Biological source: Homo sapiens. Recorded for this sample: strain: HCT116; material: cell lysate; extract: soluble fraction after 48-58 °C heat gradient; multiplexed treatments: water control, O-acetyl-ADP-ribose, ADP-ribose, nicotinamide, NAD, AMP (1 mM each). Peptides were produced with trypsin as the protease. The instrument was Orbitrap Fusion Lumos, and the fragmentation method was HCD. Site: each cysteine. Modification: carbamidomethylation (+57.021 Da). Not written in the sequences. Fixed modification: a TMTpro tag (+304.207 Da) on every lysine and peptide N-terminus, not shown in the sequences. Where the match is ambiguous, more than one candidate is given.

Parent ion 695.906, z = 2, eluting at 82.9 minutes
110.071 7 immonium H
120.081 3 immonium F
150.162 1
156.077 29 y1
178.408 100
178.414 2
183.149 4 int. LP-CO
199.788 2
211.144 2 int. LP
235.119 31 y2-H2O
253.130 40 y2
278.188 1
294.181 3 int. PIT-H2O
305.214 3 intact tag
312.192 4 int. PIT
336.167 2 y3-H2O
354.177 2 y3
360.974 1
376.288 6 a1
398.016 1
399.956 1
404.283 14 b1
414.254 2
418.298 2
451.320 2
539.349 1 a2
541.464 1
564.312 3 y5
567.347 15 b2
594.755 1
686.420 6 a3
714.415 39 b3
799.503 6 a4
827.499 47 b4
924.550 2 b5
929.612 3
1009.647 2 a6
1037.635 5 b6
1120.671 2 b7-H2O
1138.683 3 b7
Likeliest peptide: VYFLPITPH
Confidence: 99%
Molecular formula: C63[13C]7H104N12[15N]2O15; Explained intensity: 70%; Cleavages seen: 8 of 8; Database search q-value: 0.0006; Source protein: Multifunctional protein CAD (CAD, P27708); Protein positions: 450-458; Protein's organism: Homo sapiens; Peptide ends: one end was not made by the enzyme; Order not fixed by the main ion series: none